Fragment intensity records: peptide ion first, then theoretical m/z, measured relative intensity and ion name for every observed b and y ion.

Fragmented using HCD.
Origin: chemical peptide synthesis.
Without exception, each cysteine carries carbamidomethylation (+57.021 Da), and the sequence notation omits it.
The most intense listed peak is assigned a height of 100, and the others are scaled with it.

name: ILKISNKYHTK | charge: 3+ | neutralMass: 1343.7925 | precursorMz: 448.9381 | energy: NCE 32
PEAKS
147.113;22 "y1"
227.175;13 "b2"
248.160;46 "y2"
274.645;4 "y4++"
338.692;3 "y5++"
355.270;22 "b3"
385.219;45 "y3"
395.714;4 "y6++"
439.230;17 "y7++"
468.354;6 "b4"
495.772;43 "y8++"
548.283;38 "y4"
559.819;100 "y9++"
616.362;62 "y10++"
676.378;16 "y5"
790.421;15 "y6"
877.453;90 "y7"
990.537;67 "y8"
$$$$

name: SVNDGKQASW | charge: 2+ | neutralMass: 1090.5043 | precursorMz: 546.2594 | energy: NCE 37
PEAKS
187.108;90 "b2"
205.097;100 "y1"
292.129;62 "y2"
301.151;22 "b3"
416.178;7 "b4"
473.199;16 "b5"
491.225;9 "y4"
601.294;7 "b6"
619.320;11 "y5"
676.341;40 "y6"
729.353;12 "b7"
791.368;21 "y7"
800.390;11 "b8"
887.422;15 "b9"
905.411;42 "y8"
$$$$

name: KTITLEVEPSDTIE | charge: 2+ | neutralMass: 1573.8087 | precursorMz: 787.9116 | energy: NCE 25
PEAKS
148.060;18 "y1"
230.150;2 "b2"
261.145;50 "y2"
343.234;8 "b3"
362.192;6 "y3"
444.282;7 "b4"
457.763;2 "b8++"
477.219;3 "y4"
506.290;3 "b9++"
549.806;2 "b10++"
557.366;28 "b5"
607.319;13 "b11++"
657.843;100 "b12++"
661.304;72 "y6"
686.408;18 "b6"
714.385;7 "b13++"
785.477;44 "b7"
790.346;19 "y7"
889.415;3 "y8"
914.519;80 "b8"
1011.572;2 "b9"
1018.458;3 "y9"
1098.604;6 "b10"
1213.631;15 "b11"
1232.589;1 "y11"
1314.679;50 "b12"
1427.763;5 "b13"
$$$$